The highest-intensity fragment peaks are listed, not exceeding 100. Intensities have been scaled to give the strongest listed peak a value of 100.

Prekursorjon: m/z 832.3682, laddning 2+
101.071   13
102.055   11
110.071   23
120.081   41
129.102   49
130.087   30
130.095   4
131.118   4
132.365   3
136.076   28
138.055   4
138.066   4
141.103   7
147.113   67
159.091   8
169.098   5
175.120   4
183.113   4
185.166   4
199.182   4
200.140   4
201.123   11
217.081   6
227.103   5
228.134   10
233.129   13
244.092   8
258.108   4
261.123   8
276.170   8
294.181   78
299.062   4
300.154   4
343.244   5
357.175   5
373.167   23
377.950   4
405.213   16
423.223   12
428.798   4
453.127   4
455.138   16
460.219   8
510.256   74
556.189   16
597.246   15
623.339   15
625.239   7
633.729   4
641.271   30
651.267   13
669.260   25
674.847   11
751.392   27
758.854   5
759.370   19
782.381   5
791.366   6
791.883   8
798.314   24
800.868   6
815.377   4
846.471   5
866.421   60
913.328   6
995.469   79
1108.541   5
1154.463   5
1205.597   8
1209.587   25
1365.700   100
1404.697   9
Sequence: M[Oxidation]C[Trioxidation]RTLEDQLSEFK 90%
Modified residues: oxidation on M1 and trioxidation on C2
Formula: C67H110N18O27S2
Monoisotopic mass: 1662.7229 Da
Error: -0.6 ppm
Share of listed intensity explained: 75%
Cleavages seen: 12 of 12
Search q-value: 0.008
Protein match: Myosin heavy chain, fast skeletal muscle (myhb, F1QVX3)
Protein's organism: Danio rerio
Neutral mass: 1662.722 Da
Labelled peaks:
- 1365.700: y11
- 995.469: y8
- 294.181: y2
- 510.256: y4
- 147.113: y1
- 866.421: y7
- 129.102: y1-H2O
- 120.081: immonium F
- 130.087: y1-NH3
- 641.271: a5
- 751.392: y6
- 669.260: b5
- 1209.587: y10
- 798.314: b6
- 405.213: y3-H2O
- 556.189: b4
- 455.138: b3
- 623.339: y5
- 651.267: b5-H2O
- 101.071: immonium Q
- 423.223: y3
- 674.847: y11-NH3(2+)
- 102.055: immonium E
- 201.123: int LS
- 244.092: int DQ
- 276.170: y2-H2O
- 913.328: b7
- 217.081: int SE
- 1108.541: y9
- 1154.463: b9
- 758.854: y12(2+)
- 357.175: int DQL
- 183.113: int LS-H2O

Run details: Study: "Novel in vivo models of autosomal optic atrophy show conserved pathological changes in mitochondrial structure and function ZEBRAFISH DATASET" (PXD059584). The sample is from Danio rerio. Recorded for this sample: material: larval heads. Protease: trypsin. The measurements were made on Q Exactive. The peak lists were processed by MaxQuant, which moves fragments of known charge to their 1+ m/z.